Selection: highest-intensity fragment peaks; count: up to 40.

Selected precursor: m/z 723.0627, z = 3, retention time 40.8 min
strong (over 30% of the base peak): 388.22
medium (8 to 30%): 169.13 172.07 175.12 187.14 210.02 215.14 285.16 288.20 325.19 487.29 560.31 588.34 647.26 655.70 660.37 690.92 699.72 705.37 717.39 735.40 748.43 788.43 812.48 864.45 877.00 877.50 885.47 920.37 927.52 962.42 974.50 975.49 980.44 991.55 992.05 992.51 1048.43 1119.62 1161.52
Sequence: ANQTEKDILLRPELEELR
Match confidence: secure, 99%
Other possibilities: none close
Precursor mass error: +0.8 ppm; Matched intensity: 29%; Backbone bonds with an ion: 9 of 17; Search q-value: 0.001; Residues whose order the peaks leave open: A1-N2, I8-R11, P12-E16
Explained peaks: 927.52 is y15++; 717.39 is precursor-NH3+++; 690.92 is y11++; 877.50 is y14++ isotope; 288.20 is y2+; 812.48 is y13++; 748.43 is y12++; 877.00 is y14++; 992.05 is y16++ isotope; 885.47 is y7+; 175.12 is y1+; 991.55 is y16++

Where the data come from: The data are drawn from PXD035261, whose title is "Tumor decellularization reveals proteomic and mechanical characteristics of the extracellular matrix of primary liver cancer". The sample was taken from Homo sapiens. Digestion: trypsin. The fragmentation method was HCD, and the measurements were made on Orbitrap Fusion Lumos.